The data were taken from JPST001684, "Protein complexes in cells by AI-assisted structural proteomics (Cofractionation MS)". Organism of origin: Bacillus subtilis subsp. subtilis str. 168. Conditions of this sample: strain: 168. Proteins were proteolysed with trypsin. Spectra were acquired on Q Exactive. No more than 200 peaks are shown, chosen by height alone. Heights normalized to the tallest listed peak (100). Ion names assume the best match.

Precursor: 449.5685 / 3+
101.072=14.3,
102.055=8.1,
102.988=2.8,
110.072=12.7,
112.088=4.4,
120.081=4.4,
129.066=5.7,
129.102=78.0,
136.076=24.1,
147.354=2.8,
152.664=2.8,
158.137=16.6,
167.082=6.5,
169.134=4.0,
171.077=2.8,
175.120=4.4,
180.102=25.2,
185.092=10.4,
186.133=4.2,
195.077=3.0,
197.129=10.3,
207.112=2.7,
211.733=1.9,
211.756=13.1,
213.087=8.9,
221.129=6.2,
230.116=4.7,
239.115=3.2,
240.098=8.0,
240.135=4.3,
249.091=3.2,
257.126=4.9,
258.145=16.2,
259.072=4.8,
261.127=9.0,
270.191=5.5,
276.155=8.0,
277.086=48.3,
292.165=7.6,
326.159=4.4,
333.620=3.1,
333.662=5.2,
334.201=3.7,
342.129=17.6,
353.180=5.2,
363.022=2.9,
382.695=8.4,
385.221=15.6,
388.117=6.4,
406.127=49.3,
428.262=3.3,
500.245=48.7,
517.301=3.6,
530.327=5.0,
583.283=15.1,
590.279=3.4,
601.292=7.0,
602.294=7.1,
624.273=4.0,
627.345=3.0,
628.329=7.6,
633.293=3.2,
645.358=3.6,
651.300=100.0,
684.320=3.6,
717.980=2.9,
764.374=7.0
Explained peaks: 276.155 (y2 +EK) | 517.301 (y4 +QI) | 645.358 (y5 +Q) | 270.191 (b2 +RL) | 385.221 (b3 +D) | 500.245 (b4 +D) | 601.292 (b5 +T) | 129.102 (y1-H2O) | 258.145 (y2-H2O) | 627.345 (y5-H2O) | 628.329 (y5-NH3) | 583.283 (b5-H2O) | 684.320 (b6-H2O) | 101.072 (imm. Q) | 102.055 (imm. E) | 112.088 (imm. R-NH3)
Rank 1: RLDDTTQQIEK (99%)
Chemical formula: C55H95N17O22
Error: -0.1 ppm
Intensity explained: 32%
Organism: Bacillus subtilis
Measured neutral mass: 1345.684 Da